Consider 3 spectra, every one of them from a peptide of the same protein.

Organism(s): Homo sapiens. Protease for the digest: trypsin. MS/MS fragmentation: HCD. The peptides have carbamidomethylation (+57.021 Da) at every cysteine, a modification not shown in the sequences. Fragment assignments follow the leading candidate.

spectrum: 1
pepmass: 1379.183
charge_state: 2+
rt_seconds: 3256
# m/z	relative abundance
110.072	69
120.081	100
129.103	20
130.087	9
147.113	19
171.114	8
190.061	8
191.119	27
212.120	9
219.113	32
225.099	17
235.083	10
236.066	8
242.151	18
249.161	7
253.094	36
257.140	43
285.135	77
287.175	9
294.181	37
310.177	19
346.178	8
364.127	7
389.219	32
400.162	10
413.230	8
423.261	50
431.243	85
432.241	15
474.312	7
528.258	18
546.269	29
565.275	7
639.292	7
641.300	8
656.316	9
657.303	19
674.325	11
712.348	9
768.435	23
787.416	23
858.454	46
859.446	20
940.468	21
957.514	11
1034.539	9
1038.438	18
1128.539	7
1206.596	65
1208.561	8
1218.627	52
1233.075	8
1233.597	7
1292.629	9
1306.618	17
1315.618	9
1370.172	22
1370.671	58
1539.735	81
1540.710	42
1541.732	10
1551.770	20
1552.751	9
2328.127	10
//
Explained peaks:
m/z 147.113: y1 +K
m/z 294.181: y2 +F
m/z 431.243: y3 +H
m/z 546.269: y4 +D
m/z 674.325: y5 +Q
m/z 787.416: y6 +L
m/z 858.454: y7 +A
m/z 957.514: y8 +V
m/z 1218.627: y10 +FN
m/z 1551.770: y13 +AFD
m/z 940.468: y16++ +RGD
m/z 1128.539: y20++
m/z 219.113: b2 +AF
m/z 389.219: b4 +IG
m/z 1034.539: b10
m/z 1206.596: b12 +GD
m/z 1539.735: b15 +AFD
m/z 129.103: y1-H2O
m/z 130.087: y1-NH3
m/z 413.230: y3-H2O
m/z 528.258: y4-H2O
m/z 656.316: y5-H2O
m/z 657.303: y5-NH3
m/z 1315.618: y11-H2O
m/z 191.119: a2
m/z 1370.172: prec-H2O++
m/z 1370.671: prec-NH3++
m/z 171.114: int. IG
m/z 225.099: int. DH-CO
m/z 242.151: int. LQ
m/z 253.094: int. DH
m/z 257.140: int. HF-CO
m/z 285.135: int. HF
m/z 400.162: int. DHF
m/z 110.072: immonium H
m/z 120.081: immonium F
Interpretation: AFIGIGFGDRGDAFDFNVALQDHFK
Estimated confidence: high, 99%
Other possibilities: none

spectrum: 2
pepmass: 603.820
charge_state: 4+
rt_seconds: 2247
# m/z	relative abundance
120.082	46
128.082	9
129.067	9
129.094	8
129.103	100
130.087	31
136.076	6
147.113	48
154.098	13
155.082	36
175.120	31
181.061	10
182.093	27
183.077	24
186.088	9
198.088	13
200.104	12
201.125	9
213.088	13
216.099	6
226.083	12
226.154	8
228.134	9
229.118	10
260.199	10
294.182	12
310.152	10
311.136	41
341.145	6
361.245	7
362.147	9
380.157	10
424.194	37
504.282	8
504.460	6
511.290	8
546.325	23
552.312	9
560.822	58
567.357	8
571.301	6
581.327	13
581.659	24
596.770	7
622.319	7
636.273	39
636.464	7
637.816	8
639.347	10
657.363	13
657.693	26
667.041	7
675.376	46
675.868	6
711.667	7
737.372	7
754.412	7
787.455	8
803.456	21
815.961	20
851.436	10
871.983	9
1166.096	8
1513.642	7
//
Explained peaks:
m/z 147.113: y1 +K
m/z 260.199: y2 +I
m/z 361.245: y3 +T
m/z 546.325: y5 +GQ
m/z 675.376: y6 +E
m/z 803.456: y7 +K
m/z 504.282: y9++ +GF
m/z 560.822: y10++ +L
m/z 787.455: y14++
m/z 815.961: y15++ +G
m/z 657.693: y18+++ +PDQ
m/z 200.104: b2 +QA
m/z 129.103: y1-H2O
m/z 130.087: y1-NH3
m/z 657.363: y6-H2O
m/z 552.312: y10-NH3++
m/z 182.093: b2-H2O
m/z 183.077: b2-NH3
m/z 310.152: b3-H2O
m/z 311.136: b3-NH3
m/z 424.194: b4-H2O
m/z 636.273: b6-H2O
m/z 637.816: b12-H2O++
m/z 155.082: int. GP
m/z 186.088: int. QG
m/z 201.125: int. LD-CO
m/z 213.088: int. PD
m/z 226.154: int. PK
m/z 229.118: int. LD
m/z 341.145: int. PDQ
m/z 567.357: int. PKLDL
m/z 120.082: immonium F
Interpretation: QAQNPDQGPKLDLGFKEGQTIK
Estimated confidence: high, 99%
Other possibilities: none

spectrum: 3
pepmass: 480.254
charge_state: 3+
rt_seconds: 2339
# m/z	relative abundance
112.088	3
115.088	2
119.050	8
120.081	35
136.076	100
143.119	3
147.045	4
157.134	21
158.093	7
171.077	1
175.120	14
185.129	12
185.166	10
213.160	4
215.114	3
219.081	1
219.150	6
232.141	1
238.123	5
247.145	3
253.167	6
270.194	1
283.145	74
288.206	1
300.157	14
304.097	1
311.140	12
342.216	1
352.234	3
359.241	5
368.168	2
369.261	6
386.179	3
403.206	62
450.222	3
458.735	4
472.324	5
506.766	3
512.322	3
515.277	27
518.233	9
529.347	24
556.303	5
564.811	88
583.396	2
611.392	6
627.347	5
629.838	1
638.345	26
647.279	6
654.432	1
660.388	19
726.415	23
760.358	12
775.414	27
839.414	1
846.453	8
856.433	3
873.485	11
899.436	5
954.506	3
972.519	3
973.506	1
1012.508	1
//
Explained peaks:
m/z 175.120: y1 +R
m/z 232.141: y2 +G
m/z 403.206: y4 +GN
m/z 518.233: y5 +D
m/z 647.279: y6 +E
m/z 760.358: y7 +I
m/z 458.735: y8++ +R
m/z 515.277: y9++ +I
m/z 564.811: y10++ +V
m/z 638.345: y11++ +F
m/z 311.140: b2 +YF
m/z 158.093: y1-NH3
m/z 215.114: y2-NH3
m/z 386.179: y4-NH3
m/z 899.436: y8-NH3
m/z 450.222: y8-NH3++
m/z 506.766: y9-NH3++
m/z 556.303: y10-NH3++
m/z 629.838: y11-NH3++
m/z 283.145: a2
m/z 185.166: int. VI-CO
m/z 213.160: int. VI
m/z 219.150: int. FV-CO
m/z 247.145: int. FV
m/z 270.194: int. IR
m/z 369.261: int. VIR
m/z 512.322: int. IRIE
m/z 112.088: immonium R-NH3
m/z 120.081: immonium F
m/z 136.076: immonium Y
Interpretation: YFVIRIEDGNGR
Estimated confidence: high, 99%
Other possibilities: none

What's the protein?
Adaptin ear-binding coat-associated protein 2 (NECAP2, Q9NVZ3).

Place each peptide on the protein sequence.
YFVIRIEDGNGR (90-101), AFIGIGFGDRGDAFDFNVALQDHFK (103-127), QAQNPDQGPKLDLGFKEGQTIK (138-159).

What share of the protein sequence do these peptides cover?
22% coverage, from 59 of 263 residues.